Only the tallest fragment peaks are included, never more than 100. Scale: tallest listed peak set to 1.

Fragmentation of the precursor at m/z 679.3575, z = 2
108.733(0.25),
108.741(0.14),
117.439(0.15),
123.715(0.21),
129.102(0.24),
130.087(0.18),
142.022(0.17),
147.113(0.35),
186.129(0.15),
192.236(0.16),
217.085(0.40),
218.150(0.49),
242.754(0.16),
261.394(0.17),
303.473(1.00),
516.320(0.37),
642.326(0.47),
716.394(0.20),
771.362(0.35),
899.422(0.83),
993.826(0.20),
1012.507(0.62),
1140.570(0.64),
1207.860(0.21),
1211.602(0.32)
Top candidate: LREQDEQLQAK [secure]
Mods: none; Theoretical neutral mass: 1356.6997 Da; Precursor error: +0.5 ppm; Bond coverage: 6 of 10; Protein: LD23155p (Rbpn-5, Q9W2M0); Position in protein: 225-235; Organism: Drosophila melanogaster; Measured neutral mass: 1356.700 Da
Annotated peaks: y1-H2O at 129.102; y1-NH3 at 130.087; y1 at 147.113; y2 at 218.150; b5 at 642.326; y6 at 716.394; b6 at 771.362; b7 at 899.422; b8 at 1012.507; b9 at 1140.570; b10 at 1211.602

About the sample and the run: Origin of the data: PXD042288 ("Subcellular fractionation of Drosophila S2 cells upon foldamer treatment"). Sample origin: Drosophila melanogaster. Sample details: material: cultured cells; medium: Schneider's Drosophila medium; time: 48 h. The proteins were cleaved with trypsin. For these measurements the instrument was Q Exactive HF and fragmentation was done by HCD.